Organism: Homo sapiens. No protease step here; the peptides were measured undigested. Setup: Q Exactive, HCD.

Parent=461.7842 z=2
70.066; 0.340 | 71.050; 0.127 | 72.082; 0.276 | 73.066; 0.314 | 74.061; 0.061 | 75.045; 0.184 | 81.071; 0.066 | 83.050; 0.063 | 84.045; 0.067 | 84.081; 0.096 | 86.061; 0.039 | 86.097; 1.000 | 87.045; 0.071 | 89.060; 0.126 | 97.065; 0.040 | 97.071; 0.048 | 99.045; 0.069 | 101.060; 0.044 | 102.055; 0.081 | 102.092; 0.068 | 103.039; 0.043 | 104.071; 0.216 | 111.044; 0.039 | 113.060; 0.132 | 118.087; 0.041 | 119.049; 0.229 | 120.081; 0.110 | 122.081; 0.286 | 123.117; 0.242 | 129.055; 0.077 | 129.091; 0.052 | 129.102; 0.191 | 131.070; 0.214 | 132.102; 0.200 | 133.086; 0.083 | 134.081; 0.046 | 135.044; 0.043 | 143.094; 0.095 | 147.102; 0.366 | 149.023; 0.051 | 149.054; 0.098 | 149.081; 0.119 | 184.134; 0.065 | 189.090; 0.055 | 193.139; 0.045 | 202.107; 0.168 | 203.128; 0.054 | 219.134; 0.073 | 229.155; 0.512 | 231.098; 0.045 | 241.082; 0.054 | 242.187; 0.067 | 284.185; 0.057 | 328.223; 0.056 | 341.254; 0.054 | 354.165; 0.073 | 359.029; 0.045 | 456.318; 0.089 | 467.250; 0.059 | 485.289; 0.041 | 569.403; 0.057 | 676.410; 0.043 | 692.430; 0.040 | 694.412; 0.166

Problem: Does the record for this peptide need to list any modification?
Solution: Yes, it has cyclisation to pyroglutamate on the N-terminus.

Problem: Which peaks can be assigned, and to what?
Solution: y1+ (132.102), y2+ (229.155), y3+ (328.223), y4+ (456.318), y5+ (569.403), b2+ (241.082), b3+ (354.165), b4+ (467.250), b6+ (694.412), b6-H2O+ (676.410), a1+ (84.045), int. LKV (341.254), imm(P) (70.066), imm(V) (72.082), imm(K-NH3) (84.081), imm(L/I) (86.097), imm(E) (102.055)

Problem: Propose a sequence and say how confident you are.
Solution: [Gln->pyro-Glu]-QEILKVPL
Match probability: 99%

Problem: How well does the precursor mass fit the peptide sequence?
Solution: Error in ppm: +0.4 (calculated m/z 461.7840).

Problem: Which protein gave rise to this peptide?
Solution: DEP domain-containing protein 1B (DEPDC1B, Q8WUY9), residues 390 to 397.

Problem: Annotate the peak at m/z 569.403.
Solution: The ion at m/z 569.403 is y5+, corresponding to the last 5 residues (LKVPL), charge 1+.